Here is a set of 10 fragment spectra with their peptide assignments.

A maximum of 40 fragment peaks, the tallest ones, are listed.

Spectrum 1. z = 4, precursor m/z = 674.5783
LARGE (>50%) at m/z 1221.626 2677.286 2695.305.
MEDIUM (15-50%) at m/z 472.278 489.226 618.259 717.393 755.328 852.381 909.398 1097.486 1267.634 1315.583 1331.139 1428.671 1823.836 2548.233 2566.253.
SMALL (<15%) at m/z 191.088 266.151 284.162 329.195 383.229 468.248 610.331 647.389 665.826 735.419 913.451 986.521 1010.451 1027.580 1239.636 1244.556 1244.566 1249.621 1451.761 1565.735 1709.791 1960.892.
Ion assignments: y3 (329.195); y4 (489.226); b7 (735.419); y6 (755.328); y7 (852.381); y8 (909.398); b9 (986.521); y9 (1010.451); y10 (1097.486); a12 (1239.636); y11 (1244.556); b12-18 (1249.621); b12 (1267.634); y12 (1315.583); y13 (1428.671); b14 (1451.761); y14 (1565.735); y16 (1709.791); y17 (1823.836); y18 (1960.892); y24-18 (2548.233); y24 (2566.253); precursor (2695.305)
Peptide candidates:
  EPGRPVVHNSGHLAFSTGPHEC[Carbamidomethyl]PGR	confident, 99%
Explained intensity: 56%
Neutral mass: 2694.284 Da

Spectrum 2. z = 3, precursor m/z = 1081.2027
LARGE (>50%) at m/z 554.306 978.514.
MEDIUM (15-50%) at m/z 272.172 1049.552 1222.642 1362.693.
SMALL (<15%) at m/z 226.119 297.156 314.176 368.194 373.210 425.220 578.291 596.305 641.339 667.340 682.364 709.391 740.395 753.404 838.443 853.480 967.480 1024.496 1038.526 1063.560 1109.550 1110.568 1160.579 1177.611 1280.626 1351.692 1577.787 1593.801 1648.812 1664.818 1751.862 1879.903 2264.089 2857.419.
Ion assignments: int PQ (226.119); y2 (272.172); int QAP (297.156); b3 (314.176); int APQA (368.194); y5 (554.306); b7-18 (578.291); b7 (596.305); b8 (667.340); y6 (682.364); y7 (753.404); y9 (978.514); b22-17^2+ (1024.496); b11 (1038.526); y10 (1049.552); b12 (1109.550); y11-17 (1160.579); y11 (1177.611); b13 (1222.642); b27^2+ (1280.626); b14 (1351.692); y13 (1362.693); y15 (1577.787); b17 (1593.801); y16 (1648.812); b18 (1664.818); b19 (1751.862); b20 (1879.903); b24 (2264.089); y29 (2857.419)
Peptide candidates:
  AELAGPGADKQAIEGGQASQGQQAPQAQPGQPR	confident, 99%
Explained intensity: 86%
Neutral mass: 3240.586 Da

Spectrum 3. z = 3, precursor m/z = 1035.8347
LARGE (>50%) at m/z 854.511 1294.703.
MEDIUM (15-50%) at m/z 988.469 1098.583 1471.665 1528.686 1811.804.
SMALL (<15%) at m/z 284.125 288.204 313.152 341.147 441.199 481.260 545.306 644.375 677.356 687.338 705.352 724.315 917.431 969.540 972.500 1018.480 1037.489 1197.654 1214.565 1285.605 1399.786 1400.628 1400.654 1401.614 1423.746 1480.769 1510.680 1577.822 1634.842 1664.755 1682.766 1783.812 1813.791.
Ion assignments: int PDA (284.125); y2 (288.204); int DAGP (341.147); int PVED (441.199); b4 (481.260); y4 (545.306); y5 (644.375); a6 (677.356); b6-18 (687.338); b6 (705.352); y7 (854.511); b8 (917.431); y8 (969.540); b9 (988.469); y9 (1098.583); y10 (1197.654); b11 (1214.565); b12 (1285.605); y11 (1294.703); b13 (1400.628); b27-18^2+ (1400.654); y12 (1423.746); b14 (1471.665); y13 (1480.769); b15-18 (1510.680); b15 (1528.686); y14 (1577.822); y15 (1634.842); b17-18 (1664.755); b17 (1682.766); a18 (1783.812); b18 (1811.804)
Peptide candidates:
  IMVHSHPDAPEADAGPGEPVEDPIVQELR	confident, 99%
Explained intensity: 92%
Neutral mass: 3104.482 Da

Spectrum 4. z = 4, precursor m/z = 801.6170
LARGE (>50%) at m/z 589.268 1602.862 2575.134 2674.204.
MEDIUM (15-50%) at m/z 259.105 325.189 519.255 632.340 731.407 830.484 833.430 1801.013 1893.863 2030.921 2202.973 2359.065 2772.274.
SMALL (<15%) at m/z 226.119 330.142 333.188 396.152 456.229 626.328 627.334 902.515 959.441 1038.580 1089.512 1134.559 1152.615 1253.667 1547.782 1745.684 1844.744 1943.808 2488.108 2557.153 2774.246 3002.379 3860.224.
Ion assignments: b3 (259.105); b4 (330.142); y3 (333.188); y5 (519.255); y13^2+ (627.334); y6 (632.340); y7 (731.407); y8 (830.484); y10 (1038.580); y12 (1152.615); y13 (1253.667); y15 (1547.782); y18 (1893.863); y19 (2030.921); y21 (2202.973); y23 (2359.065); y24 (2488.108); y25 (2575.134); y26 (2674.204); y30 (3002.379)
Peptide candidates:
  NSGATVVSEGVGDHGC[Carbamidomethyl]EYMTGGHAVVLGETGR	confident, 99%
Explained intensity: 62%
Neutral mass: 3202.439 Da

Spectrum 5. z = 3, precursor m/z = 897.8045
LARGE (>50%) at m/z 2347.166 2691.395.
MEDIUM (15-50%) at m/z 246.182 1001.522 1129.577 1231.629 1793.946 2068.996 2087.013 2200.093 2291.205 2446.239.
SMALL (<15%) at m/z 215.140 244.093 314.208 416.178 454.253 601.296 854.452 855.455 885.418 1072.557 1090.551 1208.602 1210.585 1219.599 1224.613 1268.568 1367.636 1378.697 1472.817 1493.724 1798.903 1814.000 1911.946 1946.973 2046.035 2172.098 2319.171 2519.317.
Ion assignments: y2 (246.182); b12-18^2+ (601.296); b11 (1090.551); b12 (1219.599); y13 (1472.817); y16 (1814.000); b20-18 (2068.996); b20 (2087.013); a21 (2172.098); b21 (2200.093); y21 (2291.205); a22 (2319.171); b22 (2347.166); b23 (2446.239); y23 (2519.317); precursor (2691.395)
Peptide candidates:
  TALDGPHADLVEPLRPDDSSLFVVK	probable, 90%
Explained intensity: 52%
Neutral mass: 2690.392 Da

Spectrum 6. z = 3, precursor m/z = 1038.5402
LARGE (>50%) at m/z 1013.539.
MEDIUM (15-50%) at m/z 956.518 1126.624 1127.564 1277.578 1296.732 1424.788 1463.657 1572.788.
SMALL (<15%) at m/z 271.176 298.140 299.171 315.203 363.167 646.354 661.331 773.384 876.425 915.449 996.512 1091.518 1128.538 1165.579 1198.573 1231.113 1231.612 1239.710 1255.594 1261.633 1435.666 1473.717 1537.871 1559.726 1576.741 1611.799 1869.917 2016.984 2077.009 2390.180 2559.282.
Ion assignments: y2-17 (271.176); int LGQ (299.171); b3 (363.167); y6 (646.354); b6 (661.331); b8 (876.425); y9 (956.518); y10-17 (996.512); y10 (1013.539); b10 (1091.518); y11 (1126.624); y12 (1239.710); b12 (1277.578); y13 (1296.732); y15 (1424.788); a13 (1435.666); b13 (1463.657); y16 (1537.871); b14-17 (1559.726); b14 (1576.741)
Peptide candidates:
  QYALGQNTSQADWLIGAGLLGPNVTGEALR	probable, 90%
Explained intensity: 65%
Neutral mass: 3112.599 Da

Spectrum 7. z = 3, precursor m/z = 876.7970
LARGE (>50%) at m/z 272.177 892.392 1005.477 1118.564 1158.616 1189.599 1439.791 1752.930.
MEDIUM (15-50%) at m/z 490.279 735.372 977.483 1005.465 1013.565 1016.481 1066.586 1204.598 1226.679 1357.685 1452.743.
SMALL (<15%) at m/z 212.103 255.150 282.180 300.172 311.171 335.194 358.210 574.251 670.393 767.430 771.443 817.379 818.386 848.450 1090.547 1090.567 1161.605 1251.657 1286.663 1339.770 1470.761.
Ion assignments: int PN (212.103); int LAP (282.180); int PNV (311.171); y3 (358.210); y6 (735.372); y7 (848.450); b8 (892.392); a9 (977.483); b9 (1005.477); a10 (1090.567); b10 (1118.564); y10 (1158.616); a11 (1161.605); b11 (1189.599); b12 (1286.663); b13 (1357.685); y13 (1439.791); b14-18 (1452.743); b14 (1470.761)
Peptide candidates:
  HDGREPAEILAPALPNVLTFEPNK	probable, 90%
Explained intensity: 59%
Neutral mass: 2627.369 Da

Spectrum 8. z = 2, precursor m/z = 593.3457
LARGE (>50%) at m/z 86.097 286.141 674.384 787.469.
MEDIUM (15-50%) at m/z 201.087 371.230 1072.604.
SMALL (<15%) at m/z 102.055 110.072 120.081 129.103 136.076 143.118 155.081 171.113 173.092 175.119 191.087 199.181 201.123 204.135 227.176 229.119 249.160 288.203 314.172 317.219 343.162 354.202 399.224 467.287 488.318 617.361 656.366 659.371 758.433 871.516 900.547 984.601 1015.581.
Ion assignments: imm. L/I (86.097); imm. E (102.055); a2 (143.118); b2 (171.113); y1 (175.119); int LL-28 (199.181); int DL-28 (201.123); int LL (227.176); int DL (229.119); b3 (286.141); a4 (371.230); b4 (399.224); y4 (488.318); y5 (617.361); y6 (674.384); y7 (787.469); y8 (900.547); y9 (1015.581); y10 (1072.604)
Peptide candidates:
  LGDLLGETLVR	confident, 99%
Explained intensity: 77%
Neutral mass: 1184.677 Da

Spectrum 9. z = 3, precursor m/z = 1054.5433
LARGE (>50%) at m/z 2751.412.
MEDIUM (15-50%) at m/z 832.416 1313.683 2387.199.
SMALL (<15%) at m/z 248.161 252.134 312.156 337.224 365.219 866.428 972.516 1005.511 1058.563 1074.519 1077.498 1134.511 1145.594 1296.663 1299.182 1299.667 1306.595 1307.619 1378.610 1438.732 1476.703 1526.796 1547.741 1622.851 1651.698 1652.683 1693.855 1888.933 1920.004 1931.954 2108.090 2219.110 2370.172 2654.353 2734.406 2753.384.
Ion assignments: int PGP (252.134); b3 (312.156); int APVP (365.219); y7 (832.416); y11-17 (1296.663); y24^2+ (1299.182); y11 (1313.683); y15 (1693.855); y17 (1931.954); y20 (2219.110); y22-17 (2370.172); y22 (2387.199); y25 (2654.353); y26-17 (2734.406); y26 (2751.412)
Peptide candidates:
  [Acetyl]-TAPVPGPLPASSLHTPAPDPLRDPWTAAMR	probable, 90%
Explained intensity: 70%
Neutral mass: 3160.608 Da

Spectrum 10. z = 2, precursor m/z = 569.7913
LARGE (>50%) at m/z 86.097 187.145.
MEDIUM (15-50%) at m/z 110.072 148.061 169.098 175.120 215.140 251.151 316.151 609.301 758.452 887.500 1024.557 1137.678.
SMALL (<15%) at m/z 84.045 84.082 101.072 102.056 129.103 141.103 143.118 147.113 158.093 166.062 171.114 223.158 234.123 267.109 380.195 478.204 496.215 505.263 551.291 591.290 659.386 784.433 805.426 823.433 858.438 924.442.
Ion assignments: imm. E-18 (84.045); imm. L/I (86.097); imm. E (102.056); imm. H (110.072); int AP-28 (141.103); y1 (148.061); int AP (169.098); a2 (187.145); b2 (215.140); int EH (267.109); y3 (316.151); b8-18 (805.426); b8 (823.433); y9 (924.442)
Peptide candidates:
  TLIAEHSAPAE	probable, 90%
Explained intensity: 49%
Neutral mass: 1137.568 Da

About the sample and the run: Taxon: Streptomyces rimosus subsp. rimosus. enzyme=trypsin. Instrument of acquisition: Q Exactive HF. Fragments with a clear isotope pattern were recalculated as singly charged ions.